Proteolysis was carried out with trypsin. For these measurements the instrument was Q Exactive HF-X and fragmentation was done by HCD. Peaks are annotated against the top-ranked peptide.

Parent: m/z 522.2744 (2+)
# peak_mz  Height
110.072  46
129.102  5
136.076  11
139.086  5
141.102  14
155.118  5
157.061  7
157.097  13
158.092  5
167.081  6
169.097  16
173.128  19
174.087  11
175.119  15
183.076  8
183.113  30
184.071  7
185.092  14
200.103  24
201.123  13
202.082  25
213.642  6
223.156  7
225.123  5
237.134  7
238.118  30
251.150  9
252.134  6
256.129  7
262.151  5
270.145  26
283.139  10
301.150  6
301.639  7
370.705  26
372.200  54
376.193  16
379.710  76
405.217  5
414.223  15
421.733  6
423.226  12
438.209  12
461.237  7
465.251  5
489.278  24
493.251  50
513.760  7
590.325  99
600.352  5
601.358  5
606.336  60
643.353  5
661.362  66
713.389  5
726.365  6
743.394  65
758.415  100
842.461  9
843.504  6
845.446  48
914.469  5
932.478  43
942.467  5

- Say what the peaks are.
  {"175.119": "y1", "493.251": "y4", "606.336": "y5", "743.394": "y6", "372.200": "y6^2", "842.461": "y7", "421.733": "y7^2", "465.251": "y8^2", "202.082": "b2", "301.150": "b3", "438.209": "b4", "158.092": "y1-NH3", "726.365": "y6-NH3", "184.071": "b2-H2O", "283.139": "b3-H2O", "174.087": "a2", "513.760": "precursor-NH3^2", "110.072": "Imm-H"}

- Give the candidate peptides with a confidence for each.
  NSVHLGNFR
ID confidence: near certain

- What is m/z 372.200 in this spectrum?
  The peak at m/z 372.200 belongs to y6^2, i.e. the last 6 residues (HLGNFR), charge 2+.